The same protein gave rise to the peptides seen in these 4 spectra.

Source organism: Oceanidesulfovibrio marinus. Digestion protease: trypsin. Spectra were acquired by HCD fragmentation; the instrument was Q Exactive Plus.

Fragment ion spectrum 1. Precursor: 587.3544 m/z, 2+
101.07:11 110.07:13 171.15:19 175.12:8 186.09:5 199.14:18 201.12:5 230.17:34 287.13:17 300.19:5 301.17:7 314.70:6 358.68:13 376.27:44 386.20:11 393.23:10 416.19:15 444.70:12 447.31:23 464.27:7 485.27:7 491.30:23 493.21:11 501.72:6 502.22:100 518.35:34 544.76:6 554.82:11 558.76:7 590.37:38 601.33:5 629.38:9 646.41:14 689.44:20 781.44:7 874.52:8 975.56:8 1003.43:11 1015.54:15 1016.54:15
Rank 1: VVTGQVVDK[TMT6plex]
Certainty: 99%
Labelled peaks: immonium Q (101.07), a2 (171.15), b2 (199.14), tag ion (230.17), int(TGQ) (287.13), b3 (300.19), y1 (376.27), int(VTGQ) (386.20), b5 (485.27), y2 (491.30), y3 (590.37), y4 (689.44), y6 (874.52), y7 (975.56)

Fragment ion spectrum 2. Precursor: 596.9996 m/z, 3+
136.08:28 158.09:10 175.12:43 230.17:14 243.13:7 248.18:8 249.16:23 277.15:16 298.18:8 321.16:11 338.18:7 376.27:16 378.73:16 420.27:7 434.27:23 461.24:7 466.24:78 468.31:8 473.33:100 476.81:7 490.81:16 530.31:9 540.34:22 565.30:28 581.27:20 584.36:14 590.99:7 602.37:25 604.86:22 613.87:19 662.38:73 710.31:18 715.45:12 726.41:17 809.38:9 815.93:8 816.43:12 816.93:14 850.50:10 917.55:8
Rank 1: [TMT6plex]-VRPVGELVEN[Deamidated]QYR
Certainty: 99%
Labelled peaks: immonium Y (136.08), y1-NH3 (158.09), y1 (175.12), tag ion (230.17), int(EL) (243.13), y2-NH3 (321.16), y2 (338.18), b6 2+ (434.27), y3 (466.24), b2-NH3 (468.31), b7 2+ (490.81), b8 2+ (540.34), y4 (581.27), prec-H2O 3+ (590.99), b9 2+ (604.86), b10 2+ (662.38), y5 (710.31), b11 2+ (726.41), y6 (809.38), b6-NH3 (850.50)

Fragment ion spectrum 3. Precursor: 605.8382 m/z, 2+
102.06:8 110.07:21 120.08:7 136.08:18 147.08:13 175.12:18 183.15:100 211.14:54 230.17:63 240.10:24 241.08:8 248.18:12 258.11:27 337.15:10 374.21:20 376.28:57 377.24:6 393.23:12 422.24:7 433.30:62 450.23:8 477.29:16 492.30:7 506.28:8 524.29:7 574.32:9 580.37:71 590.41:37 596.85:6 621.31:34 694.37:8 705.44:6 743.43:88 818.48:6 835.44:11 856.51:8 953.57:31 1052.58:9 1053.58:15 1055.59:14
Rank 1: EQPIYFGK[TMT6plex]
Certainty: 99%
Labelled peaks: a1 (102.06), immonium F (120.08), immonium Y (136.08), int(PI-CO) (183.15), int(PI) (211.14), tag ion (230.17), b2-H2O (240.10), b2-NH3 (241.08), b2 (258.11), b3-H2O (337.15), int(PIY) (374.21), y1 (376.28), y2 (433.30), b4-H2O (450.23), y6 2+ (477.29), y3 (580.37), y4 (743.43), y5 (856.51), y6 (953.57)

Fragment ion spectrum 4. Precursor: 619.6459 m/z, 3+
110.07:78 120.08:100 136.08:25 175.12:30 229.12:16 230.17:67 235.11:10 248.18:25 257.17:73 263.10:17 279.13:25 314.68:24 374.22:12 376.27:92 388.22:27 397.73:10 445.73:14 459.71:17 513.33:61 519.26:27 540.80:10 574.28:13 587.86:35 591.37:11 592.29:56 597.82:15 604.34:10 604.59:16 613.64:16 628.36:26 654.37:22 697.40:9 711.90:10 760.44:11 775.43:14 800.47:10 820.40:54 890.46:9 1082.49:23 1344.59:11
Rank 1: [TMT6plex]-GSW[Dioxidation]LDFDFDHK[TMT6plex]
Certainty: 90%
Labelled peaks: immonium H (110.07), immonium F (120.08), int(LD) (229.12), tag ion (230.17), int(DF-CO) (235.11), y2 2+ (257.17), int(DF) (263.10), y3 2+ (314.68), b2 (374.22), y1 (376.27), y4 2+ (388.22), y5 2+ (445.73), y2 (513.33), y6 2+ (519.26), b3-H2O (574.28), b3 (592.29), prec-H2O 3+ (613.64), y3 (628.36), y4 (775.43), b5 (820.40), y5 (890.46), b7 (1082.49), b9 (1344.59)

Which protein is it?
DNA-directed RNA polymerase subunit beta (rpoB, A0ABX6NLD5).

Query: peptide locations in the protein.
EQPIYFGK (117-124), GSWLDFDFDHK (179-189), VRPVGELVENQYR (452-464), VVTGQVVDK (771-779).

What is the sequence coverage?
The protein has 1367 residues and they cover 41 of them (3%).